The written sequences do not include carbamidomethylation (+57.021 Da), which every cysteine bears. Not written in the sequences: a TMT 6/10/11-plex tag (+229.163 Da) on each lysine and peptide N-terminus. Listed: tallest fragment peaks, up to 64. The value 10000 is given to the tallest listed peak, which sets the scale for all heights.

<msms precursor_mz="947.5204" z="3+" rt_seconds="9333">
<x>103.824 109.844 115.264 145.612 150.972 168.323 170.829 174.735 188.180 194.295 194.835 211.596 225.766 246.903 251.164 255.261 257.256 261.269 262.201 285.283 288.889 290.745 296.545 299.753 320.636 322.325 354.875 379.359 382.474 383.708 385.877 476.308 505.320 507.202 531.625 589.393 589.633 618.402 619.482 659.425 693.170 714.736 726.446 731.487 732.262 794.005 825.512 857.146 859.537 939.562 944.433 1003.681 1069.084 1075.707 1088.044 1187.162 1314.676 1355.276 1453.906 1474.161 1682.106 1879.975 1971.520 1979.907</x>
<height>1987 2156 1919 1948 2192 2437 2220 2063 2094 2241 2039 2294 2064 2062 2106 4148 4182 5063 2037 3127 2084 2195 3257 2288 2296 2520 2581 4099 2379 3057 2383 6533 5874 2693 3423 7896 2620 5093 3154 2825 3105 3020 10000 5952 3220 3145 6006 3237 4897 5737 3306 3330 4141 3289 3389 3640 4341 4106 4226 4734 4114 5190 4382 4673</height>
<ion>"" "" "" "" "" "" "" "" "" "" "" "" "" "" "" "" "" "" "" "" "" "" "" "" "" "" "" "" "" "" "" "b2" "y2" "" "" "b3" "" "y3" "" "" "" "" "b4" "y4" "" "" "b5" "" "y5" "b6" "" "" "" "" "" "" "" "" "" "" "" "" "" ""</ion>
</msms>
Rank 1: FVIHVNSPTWGANNSQQLLEK
Match confidence: 90%
Chemical formula: C123[13C]8H204N32[15N]2O36 | Calculated monoisotopic mass: 2839.5387 Da | Error: +0.3 ppm | Intensity explained: 26% | Order not shown by the fragments: F1-V2, S7-Q16, E20-K21

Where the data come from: The sample was sourced from Mytilus galloprovincialis. The sample: run type: fraction series; material: gills; mixed conditions: control, solvent control (acetone) and TDCPP 10 µg/L at 7 and 28 days; extract: high pH reversed-phase peptide fraction; fraction: fraction 8. The proteins had been digested by trypsin. Data acquired on LTQ Orbitrap Elite.